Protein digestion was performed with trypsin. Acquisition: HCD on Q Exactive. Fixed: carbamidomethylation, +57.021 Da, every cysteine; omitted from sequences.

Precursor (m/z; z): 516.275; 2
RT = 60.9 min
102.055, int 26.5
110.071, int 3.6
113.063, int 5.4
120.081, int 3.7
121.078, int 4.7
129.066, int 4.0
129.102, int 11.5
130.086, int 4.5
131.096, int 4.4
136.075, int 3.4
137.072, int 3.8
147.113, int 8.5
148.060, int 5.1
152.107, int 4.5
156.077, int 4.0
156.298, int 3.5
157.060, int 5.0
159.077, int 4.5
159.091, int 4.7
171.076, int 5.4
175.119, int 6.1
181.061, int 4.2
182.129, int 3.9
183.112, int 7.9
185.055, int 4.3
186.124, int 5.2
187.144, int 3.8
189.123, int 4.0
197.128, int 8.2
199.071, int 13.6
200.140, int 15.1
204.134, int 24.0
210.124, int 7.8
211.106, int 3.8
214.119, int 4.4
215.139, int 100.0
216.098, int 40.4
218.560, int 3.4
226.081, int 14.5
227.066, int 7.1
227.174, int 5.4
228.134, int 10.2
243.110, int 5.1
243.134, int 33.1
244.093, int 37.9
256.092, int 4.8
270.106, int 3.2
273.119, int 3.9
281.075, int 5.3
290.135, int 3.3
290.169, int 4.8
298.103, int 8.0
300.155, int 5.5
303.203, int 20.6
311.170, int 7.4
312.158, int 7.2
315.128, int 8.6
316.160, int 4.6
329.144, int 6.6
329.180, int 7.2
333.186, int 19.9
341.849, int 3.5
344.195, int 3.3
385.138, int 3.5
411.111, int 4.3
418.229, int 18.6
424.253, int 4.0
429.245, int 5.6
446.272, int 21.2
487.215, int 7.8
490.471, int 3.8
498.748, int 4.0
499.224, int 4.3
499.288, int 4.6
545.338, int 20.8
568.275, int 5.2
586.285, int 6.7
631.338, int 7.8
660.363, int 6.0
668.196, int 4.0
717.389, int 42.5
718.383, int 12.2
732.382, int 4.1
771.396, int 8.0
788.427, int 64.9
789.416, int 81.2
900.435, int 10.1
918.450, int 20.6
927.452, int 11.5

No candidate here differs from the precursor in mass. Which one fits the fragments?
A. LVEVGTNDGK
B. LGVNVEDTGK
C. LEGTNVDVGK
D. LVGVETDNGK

The answer is C. b and y ions with a match: 3 for A, 3 for B, 10 for C and 3 for D.

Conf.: 0.99
Marked peaks: a2 (215.139); y8 (789.416); b2 (243.134); immonium E (102.055); y2 (204.134); y3 (303.203); y9 (918.450); y4 (418.229); y1-H2O (129.102); y9-H2O (900.435); y1 (147.113); y8-H2O (771.396); y6 (631.338); internal NVD (329.144); b3 (300.155); y2-H2O (186.124); y5-H2O (499.288); y1-NH3 (130.086); y7 (732.382); internal GTN (273.119)
Likely interfering peptide: NEAGDVIGTR (2+), giving y1 (175.119); b2 (244.093); b3 (315.128); y3 (333.186); y4 (446.272); y5 (545.338); y6 (660.363); y7 (717.389); y8 (788.427)